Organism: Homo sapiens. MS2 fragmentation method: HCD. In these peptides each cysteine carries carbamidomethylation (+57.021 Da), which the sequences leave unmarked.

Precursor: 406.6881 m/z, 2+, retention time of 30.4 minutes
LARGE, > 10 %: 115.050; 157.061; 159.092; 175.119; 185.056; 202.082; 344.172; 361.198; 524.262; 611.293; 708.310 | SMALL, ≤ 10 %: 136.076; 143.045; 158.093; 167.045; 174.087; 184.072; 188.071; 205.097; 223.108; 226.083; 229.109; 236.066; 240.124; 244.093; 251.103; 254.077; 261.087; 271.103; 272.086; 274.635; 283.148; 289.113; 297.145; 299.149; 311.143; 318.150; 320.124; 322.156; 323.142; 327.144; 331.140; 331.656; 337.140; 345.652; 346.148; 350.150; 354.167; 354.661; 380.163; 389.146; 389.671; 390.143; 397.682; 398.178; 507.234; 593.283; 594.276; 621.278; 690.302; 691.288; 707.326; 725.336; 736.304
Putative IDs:
#1 SNSYWR (0.99)
Elemental formula: C36H49N11O11
Calculated monoisotopic mass: 811.3613 Da
Matched intensity: 77%
Precursor neutral mass: 811.362 Da
Interpreted peaks: immonium Y (136.076); y1-NH3 (158.093); immonium W (159.092); a2 (174.087); y1 (175.119); b2-H2O (184.072); b2-NH3 (185.056); b2 (202.082); internal SY-CO (223.108); internal SY (251.103); b3-H2O (271.103); b3-NH3 (272.086); b3 (289.113); y4-H2O^2 (297.145); internal YW-CO (322.156); y2-NH3 (344.172); internal YW (350.150); y5-H2O^2 (354.167); y5-NH3^2 (354.661); y2 (361.198); precursor-H2O^2 (397.682); precursor-NH3^2 (398.178); y3-NH3 (507.234); y3 (524.262); y4-H2O (593.283); y4 (611.293); y5-H2O (707.326); y5-NH3 (708.310); y5 (725.336)